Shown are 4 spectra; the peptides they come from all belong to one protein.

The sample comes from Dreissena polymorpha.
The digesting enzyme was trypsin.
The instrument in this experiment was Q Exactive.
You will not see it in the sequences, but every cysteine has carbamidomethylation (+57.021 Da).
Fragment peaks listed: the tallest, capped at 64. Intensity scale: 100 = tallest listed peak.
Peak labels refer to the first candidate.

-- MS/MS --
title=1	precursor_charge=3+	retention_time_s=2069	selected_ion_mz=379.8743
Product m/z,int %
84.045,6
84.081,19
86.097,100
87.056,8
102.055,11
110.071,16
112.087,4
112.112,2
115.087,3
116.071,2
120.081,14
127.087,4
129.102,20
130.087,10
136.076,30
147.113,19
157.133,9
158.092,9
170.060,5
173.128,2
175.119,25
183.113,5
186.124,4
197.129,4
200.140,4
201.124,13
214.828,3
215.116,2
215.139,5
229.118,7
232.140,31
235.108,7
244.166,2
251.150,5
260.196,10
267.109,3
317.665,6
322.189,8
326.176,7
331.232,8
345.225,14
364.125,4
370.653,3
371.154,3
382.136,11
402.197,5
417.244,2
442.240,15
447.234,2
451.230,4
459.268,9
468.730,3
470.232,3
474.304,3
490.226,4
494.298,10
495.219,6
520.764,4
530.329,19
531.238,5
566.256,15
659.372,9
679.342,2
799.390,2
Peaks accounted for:
86.10,imm(L/I)
232.14,y2
175.12,y1
110.07,imm(H)
442.24,y4-NH3
566.26,b5
345.23,y3
201.12,internal DL-CO
102.06,imm(E)
382.14,internal HED
459.27,y4
157.13,a2
158.09,y1-NH3
322.19,b3
87.06,imm(N)
229.12,internal DL
495.22,internal LHED
84.05,imm(E-H2O)
251.15,internal LH
364.13,internal HED-H2O
112.09,imm(R-NH3)
451.23,b4
468.73,y8-NH3²⁺
267.11,internal HE
215.12,y2-NH3
679.34,b6
799.39,y7-NH3
Assignment: ALHEDLNIGR
Assignment confidence: 90%

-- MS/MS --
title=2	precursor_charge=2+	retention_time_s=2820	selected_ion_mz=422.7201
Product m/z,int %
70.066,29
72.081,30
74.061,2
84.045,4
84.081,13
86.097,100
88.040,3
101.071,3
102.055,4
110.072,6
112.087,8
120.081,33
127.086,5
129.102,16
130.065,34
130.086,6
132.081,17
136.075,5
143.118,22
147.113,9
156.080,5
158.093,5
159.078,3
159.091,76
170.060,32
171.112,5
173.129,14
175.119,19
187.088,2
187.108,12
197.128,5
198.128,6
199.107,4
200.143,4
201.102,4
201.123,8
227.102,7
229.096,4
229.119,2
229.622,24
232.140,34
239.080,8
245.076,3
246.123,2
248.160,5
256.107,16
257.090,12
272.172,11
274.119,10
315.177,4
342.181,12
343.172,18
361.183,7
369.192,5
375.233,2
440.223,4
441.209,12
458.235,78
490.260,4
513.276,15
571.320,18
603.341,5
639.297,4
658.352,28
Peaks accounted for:
86.10,imm(L/I)
458.24,y4
159.09,imm(W)
232.14,y2
70.07,imm(P)
658.35,y6
229.62,y4²⁺
175.12,y1
571.32,y5
343.17,y3-H2O
256.11,b2-H2O
173.13,internal SL-CO
441.21,y4-NH3
274.12,b2
201.12,internal SL
112.09,imm(R-NH3)
361.18,y3
227.10,internal PE
158.09,y1-NH3
369.19,b3-H2O
84.05,imm(E-H2O)
102.06,imm(E)
440.22,y4-H2O
199.11,internal PE-CO
246.12,a2
Assignment: WSLPEGR
Assignment confidence: 99%

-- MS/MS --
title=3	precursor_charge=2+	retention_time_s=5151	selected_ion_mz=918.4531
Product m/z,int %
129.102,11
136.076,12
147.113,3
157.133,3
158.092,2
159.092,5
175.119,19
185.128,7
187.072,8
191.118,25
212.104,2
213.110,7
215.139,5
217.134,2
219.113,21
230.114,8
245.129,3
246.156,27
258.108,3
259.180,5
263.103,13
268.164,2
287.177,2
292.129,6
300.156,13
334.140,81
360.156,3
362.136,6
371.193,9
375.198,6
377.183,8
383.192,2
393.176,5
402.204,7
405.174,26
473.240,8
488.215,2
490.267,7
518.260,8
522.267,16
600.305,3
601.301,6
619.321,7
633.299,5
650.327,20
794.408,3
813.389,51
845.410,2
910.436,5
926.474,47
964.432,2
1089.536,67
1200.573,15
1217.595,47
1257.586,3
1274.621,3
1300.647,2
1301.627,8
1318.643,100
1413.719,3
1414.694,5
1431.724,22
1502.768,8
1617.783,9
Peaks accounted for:
1318.64,y10
334.14,b3
1089.54,y8
813.39,y6
1217.60,y9
926.47,y7
246.16,y2
405.17,b4
191.12,a2
1431.72,y11
219.11,b2
650.33,y5
175.12,y1
522.27,y4
1200.57,y9-NH3
263.10,internal FD
300.16,internal DAL
136.08,imm(Y)
1617.78,y13
518.26,b5
1301.63,y10-NH3
230.11,internal TQ
1502.77,y12
187.07,internal DA
377.18,a4
185.13,internal AL
490.27,a5
375.20,y3
292.13,internal QY
601.30,b6-H2O
910.44,b8
215.14,internal LT
633.30,y5-NH3
1414.69,y11-NH3
393.18,internal TQY
157.13,internal AL-CO
1413.72,y11-H2O
158.09,y1-NH3
212.10,internal TQ-H2O
Assignment: AFDALTQYLYQFEAR
Assignment confidence: 99%

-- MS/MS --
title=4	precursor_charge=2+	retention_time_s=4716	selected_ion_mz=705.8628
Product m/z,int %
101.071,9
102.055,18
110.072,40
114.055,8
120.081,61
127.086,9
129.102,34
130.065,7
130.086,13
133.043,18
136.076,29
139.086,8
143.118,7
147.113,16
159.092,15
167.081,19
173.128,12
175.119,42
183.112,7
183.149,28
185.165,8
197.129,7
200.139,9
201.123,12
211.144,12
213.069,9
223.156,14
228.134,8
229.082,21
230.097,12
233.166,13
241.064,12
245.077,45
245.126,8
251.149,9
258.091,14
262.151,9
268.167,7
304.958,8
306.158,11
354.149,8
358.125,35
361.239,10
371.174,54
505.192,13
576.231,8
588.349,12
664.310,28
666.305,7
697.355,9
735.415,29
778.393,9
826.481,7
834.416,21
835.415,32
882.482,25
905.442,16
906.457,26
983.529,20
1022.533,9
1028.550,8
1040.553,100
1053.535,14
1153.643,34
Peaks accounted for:
1040.55,y9
120.08,imm(F)
371.17,b3
175.12,y1
1153.64,y10
735.42,y6
882.48,y7
983.53,y8
133.04,a1
258.09,b2
588.35,y5
230.10,a2
1022.53,y9-H2O
262.15,y2
697.36,precursor-NH3²⁺
245.13,y2-NH3
268.17,internal PIG
Assignment: CPIGTFFNIVSR
Assignment confidence: 99%

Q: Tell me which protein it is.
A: Sushi, von Willebrand factor type A, EGF and pentraxin domain-containing protein 1 (DPMN_082738, A0A9D3Y9T2).